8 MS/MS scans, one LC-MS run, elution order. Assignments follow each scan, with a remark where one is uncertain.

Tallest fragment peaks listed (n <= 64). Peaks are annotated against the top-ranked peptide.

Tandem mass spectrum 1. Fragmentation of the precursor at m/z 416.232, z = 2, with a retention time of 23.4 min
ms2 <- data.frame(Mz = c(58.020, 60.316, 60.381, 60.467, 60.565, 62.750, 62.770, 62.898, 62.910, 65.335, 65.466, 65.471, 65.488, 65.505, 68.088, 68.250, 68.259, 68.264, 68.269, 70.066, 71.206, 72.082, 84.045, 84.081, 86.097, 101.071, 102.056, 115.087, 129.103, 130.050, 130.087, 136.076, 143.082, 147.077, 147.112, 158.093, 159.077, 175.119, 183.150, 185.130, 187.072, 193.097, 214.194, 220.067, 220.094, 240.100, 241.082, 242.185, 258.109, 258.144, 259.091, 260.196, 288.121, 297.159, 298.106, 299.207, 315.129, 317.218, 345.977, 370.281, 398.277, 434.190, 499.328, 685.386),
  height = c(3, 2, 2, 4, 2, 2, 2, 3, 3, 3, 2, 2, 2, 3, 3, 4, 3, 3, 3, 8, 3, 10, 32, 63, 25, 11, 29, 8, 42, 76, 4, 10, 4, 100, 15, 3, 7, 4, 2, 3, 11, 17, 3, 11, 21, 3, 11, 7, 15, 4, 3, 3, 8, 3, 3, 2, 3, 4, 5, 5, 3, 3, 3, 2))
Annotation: imm(V) = 72.082, imm(E-H2O) = 84.045, imm(K-NH3) = 84.081, imm(L/I) = 86.097, imm(Q) = 101.071, imm(E) = 102.056, y1-NH3+ = 130.050, y1+ = 147.077, a2+ = 214.194, b2+ = 242.185, y2-H2O+ = 258.109, internal-GVT = 258.144, y2-NH3+ = 259.091, internal-TGE = 288.121, b3+ = 299.207, y3-H2O+ = 315.129, a4+ = 370.281, b4+ = 398.277, y4+ = 434.190, b5+ = 499.328, b7+ = 685.386
Best candidate: KLGVTGEQ
Estimated confidence: confident
Share of listed intensity explained: 62%
Organism: Drosophila melanogaster

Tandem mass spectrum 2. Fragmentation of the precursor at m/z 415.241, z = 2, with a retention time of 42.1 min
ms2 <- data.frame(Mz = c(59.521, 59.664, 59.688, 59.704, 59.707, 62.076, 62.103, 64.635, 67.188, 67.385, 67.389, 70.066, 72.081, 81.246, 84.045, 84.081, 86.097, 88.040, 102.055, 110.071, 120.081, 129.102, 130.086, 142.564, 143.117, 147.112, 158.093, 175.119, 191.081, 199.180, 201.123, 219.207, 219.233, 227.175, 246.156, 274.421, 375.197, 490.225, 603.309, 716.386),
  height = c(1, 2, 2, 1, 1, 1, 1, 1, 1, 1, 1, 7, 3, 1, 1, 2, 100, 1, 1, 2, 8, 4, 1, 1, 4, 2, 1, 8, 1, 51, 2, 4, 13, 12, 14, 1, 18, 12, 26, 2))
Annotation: imm(E-H2O) = 84.045, imm(L/I) = 86.097, imm(D) = 88.040, imm(E) = 102.055, y1-NH3+ = 158.093, y1+ = 175.119, a2+ = 199.180, b2+ = 227.175, y2+ = 246.156, y3+ = 375.197, y4+ = 490.225, y5+ = 603.309, y6+ = 716.386
Best candidate: LLLDEAR
Estimated confidence: leaning
Also possible: LLIDEAR - doubtful
Mass alone cannot separate the I and L versions.

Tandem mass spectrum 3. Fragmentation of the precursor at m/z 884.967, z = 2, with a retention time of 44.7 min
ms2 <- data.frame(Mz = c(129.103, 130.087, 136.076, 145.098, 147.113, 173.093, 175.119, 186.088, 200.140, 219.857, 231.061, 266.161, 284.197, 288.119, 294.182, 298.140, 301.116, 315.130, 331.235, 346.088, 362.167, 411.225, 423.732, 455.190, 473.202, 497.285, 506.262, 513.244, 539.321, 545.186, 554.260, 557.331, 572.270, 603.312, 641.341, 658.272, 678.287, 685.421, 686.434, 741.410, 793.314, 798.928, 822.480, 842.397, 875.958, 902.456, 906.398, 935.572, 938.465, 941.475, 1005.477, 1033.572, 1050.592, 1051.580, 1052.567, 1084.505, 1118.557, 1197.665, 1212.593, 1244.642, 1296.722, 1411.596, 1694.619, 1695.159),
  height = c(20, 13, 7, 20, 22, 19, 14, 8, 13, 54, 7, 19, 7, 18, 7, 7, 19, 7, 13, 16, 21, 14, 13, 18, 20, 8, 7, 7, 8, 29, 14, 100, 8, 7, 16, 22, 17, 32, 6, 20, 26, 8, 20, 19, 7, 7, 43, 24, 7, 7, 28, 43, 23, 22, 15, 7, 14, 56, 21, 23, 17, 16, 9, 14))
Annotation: y1-H2O+ = 129.103, y1-NH3+ = 130.087, a2+ = 145.098, y1+ = 147.113, b2+ = 173.093, internal-GQ = 186.088, internal-HK = 266.161, b3+ = 288.119, internal-PEA = 298.140, internal-DGQ = 301.116, y3+ = 331.235, internal-PEAI = 411.225, b5-H2O+ = 455.190, b5+ = 473.202, internal-FDLH = 513.244, y5-H2O+ = 539.321, b6-H2O+ = 554.260, y5+ = 557.331, b6+ = 572.270, y6+ = 685.421, y13++ = 741.410, y14++ = 798.928, y7+ = 822.480, p-H2O++ = 875.958, y8+ = 935.572, y9-NH3+ = 1033.572, y9+ = 1050.592, b10+ = 1084.505, y10+ = 1197.665, b11+ = 1212.593, y11+ = 1296.722
Best candidate: TADGQVFDLHKPEAIK
Estimated confidence: confident
Share of listed intensity explained: 55%
Organism: Drosophila melanogaster

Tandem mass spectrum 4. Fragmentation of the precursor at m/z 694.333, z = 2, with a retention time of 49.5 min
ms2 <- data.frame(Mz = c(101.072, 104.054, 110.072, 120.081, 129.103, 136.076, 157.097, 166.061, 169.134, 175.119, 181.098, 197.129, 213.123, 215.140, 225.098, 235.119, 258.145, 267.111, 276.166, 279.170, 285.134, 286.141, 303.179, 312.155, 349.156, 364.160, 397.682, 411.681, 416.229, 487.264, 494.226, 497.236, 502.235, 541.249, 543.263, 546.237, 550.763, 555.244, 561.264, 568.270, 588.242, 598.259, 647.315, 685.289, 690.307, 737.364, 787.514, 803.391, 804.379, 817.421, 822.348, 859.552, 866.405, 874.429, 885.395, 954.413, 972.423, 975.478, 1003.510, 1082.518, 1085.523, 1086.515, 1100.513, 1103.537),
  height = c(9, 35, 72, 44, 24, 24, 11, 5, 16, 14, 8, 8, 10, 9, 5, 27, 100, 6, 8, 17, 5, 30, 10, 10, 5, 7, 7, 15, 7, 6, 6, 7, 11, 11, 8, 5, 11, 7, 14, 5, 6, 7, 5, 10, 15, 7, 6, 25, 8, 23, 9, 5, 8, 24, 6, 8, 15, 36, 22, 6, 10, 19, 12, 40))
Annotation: imm(M) = 104.054, imm(H) = 110.072, imm(F) = 120.081, a2+ = 129.103, imm(Y) = 136.076, b2+ = 157.097, y2+ = 279.170, internal-PHE = 364.160, y3+ = 416.229, y8++ = 502.235, b10-H2O++ = 546.237, y9++ = 550.763, b10++ = 555.244, internal-PHEYA = 598.259, internal-PHEYAS = 685.289, y6+ = 737.364, y7+ = 866.405, b8+ = 885.395, b9-H2O+ = 954.413, b9+ = 972.423, y9+ = 1100.513
Best candidate: GVMPHEYASHFI
Estimated confidence: fairly confident
Share of listed intensity explained: 36%

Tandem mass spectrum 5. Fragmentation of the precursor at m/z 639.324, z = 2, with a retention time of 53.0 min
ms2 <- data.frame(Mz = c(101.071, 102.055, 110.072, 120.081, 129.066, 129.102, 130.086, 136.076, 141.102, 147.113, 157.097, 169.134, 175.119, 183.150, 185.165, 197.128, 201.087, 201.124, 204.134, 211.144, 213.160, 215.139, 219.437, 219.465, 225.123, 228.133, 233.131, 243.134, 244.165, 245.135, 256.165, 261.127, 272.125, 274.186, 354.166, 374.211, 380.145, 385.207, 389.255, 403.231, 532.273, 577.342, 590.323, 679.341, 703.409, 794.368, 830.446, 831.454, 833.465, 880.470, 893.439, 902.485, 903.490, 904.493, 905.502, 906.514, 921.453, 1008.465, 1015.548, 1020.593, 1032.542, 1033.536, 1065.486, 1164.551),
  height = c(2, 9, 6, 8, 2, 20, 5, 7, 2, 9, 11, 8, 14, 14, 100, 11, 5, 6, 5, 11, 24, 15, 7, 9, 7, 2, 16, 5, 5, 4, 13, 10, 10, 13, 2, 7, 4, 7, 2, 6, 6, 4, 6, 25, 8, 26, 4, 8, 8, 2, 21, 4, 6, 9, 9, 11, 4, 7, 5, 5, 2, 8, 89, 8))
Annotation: imm(E) = 102.055, imm(F) = 120.081, internal-VG-CO = 129.102, internal-VG = 157.097, y1+ = 175.119, a2+ = 185.165, b2+ = 213.160, internal-VGD = 272.125, y2+ = 274.186, b4+ = 385.207, y3+ = 403.231, y4+ = 532.273, y5+ = 679.341, y6+ = 794.368, y7+ = 893.439, y8+ = 1008.465, y9+ = 1065.486, y10+ = 1164.551
Best candidate: LVGDVDFEEVR
Estimated confidence: confident
Share of listed intensity explained: 56%
Organism: Drosophila melanogaster

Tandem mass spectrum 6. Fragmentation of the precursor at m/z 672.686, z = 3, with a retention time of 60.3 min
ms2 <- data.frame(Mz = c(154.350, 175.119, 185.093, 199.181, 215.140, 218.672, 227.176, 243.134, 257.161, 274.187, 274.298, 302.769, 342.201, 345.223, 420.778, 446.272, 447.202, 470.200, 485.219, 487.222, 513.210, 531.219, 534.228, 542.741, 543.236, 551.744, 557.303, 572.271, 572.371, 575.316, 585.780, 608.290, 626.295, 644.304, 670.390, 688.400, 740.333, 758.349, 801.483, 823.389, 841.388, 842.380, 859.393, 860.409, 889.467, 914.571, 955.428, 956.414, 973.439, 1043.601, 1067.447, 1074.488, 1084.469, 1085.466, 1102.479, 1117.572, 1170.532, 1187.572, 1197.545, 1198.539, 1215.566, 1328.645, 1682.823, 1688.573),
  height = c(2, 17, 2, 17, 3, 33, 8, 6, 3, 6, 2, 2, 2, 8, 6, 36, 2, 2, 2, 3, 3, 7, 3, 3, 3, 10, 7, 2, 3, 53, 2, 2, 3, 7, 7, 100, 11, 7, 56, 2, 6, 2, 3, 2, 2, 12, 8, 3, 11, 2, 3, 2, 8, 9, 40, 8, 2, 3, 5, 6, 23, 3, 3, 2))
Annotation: y1+ = 175.119, internal-LI-CO = 199.181, internal-EL-CO = 215.140, internal-LI = 227.176, internal-EL = 243.134, y2-NH3+ = 257.161, y2+ = 274.187, y3+ = 345.223, y4+ = 446.272, b8++ = 487.222, b4-H2O+ = 513.210, b4+ = 531.219, b9-H2O++ = 542.741, b9-NH3++ = 543.236, b9++ = 551.744, y5-H2O+ = 557.303, y5+ = 575.316, b10++ = 608.290, b5-H2O+ = 626.295, b5+ = 644.304, y6-H2O+ = 670.390, y6+ = 688.400, b6-H2O+ = 740.333, b6+ = 758.349, y7+ = 801.483, b7-H2O+ = 841.388, b7+ = 859.393, y8+ = 914.571, b8-H2O+ = 955.428, b8-NH3+ = 956.414, b8+ = 973.439, y9+ = 1043.601, a9+ = 1074.488, b9-H2O+ = 1084.469, b9-NH3+ = 1085.466, b9+ = 1102.479, a10+ = 1187.572, b10-H2O+ = 1197.545, b10-NH3+ = 1198.539, b10+ = 1215.566, b11+ = 1328.645
Best candidate: ETYHLNTNELILETAVR
Estimated confidence: confident
Share of listed intensity explained: 85%
Organism: Drosophila melanogaster

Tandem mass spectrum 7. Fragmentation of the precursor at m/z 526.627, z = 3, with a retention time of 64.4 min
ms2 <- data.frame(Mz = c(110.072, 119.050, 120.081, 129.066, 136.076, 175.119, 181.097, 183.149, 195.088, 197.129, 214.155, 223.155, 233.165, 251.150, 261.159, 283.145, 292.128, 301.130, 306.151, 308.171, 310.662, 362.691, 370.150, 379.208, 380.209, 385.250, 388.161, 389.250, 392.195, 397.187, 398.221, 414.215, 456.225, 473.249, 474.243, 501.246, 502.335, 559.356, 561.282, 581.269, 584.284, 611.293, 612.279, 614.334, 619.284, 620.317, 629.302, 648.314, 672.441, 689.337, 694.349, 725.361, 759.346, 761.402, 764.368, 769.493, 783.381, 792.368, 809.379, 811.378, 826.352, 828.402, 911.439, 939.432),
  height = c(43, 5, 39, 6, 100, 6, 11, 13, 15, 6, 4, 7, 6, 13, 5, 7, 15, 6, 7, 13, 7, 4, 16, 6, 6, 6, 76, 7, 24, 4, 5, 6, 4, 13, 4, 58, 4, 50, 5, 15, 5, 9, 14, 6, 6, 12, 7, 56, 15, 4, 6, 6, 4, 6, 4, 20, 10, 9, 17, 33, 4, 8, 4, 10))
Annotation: imm(H) = 110.072, y1+ = 175.119, b2+ = 195.088, b3+ = 308.171, b4+ = 379.208, y7++ = 385.250, y3+ = 389.250, y4+ = 502.335, y5+ = 559.356, b6+ = 581.269, y6+ = 672.441, b7+ = 694.349, y7+ = 769.493, b8+ = 809.379
Best candidate: GHLASDLDPLGILTR
Estimated confidence: confident
Share of listed intensity explained: 24%
Organism: Drosophila melanogaster

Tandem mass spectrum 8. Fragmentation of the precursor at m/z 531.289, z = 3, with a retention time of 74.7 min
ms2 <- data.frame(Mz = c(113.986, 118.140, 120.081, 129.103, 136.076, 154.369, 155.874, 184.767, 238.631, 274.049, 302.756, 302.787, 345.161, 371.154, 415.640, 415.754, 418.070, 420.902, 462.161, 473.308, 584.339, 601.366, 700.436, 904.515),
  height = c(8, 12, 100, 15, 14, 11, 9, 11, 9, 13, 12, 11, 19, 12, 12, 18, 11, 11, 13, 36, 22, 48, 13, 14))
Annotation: imm(F) = 120.081, y1-H2O+ = 129.103, internal-C(cam)AL = 345.161, b4+ = 462.161, y5+ = 473.308, y6-NH3+ = 584.339, y6+ = 601.366, y7+ = 700.436, y9+ = 904.515
Best candidate: TEC(cam)ALLGFVQGLGVK
Estimated confidence: fairly confident
Share of listed intensity explained: 62%
Organism: Drosophila melanogaster

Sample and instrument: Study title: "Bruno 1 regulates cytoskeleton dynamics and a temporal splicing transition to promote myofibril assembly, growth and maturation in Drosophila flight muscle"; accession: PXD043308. The sample is from Drosophila melanogaster. Experimental condition: material: flight muscle. The digesting enzyme was trypsin. Spectra from Q Exactive HF, fragmentation method HCD.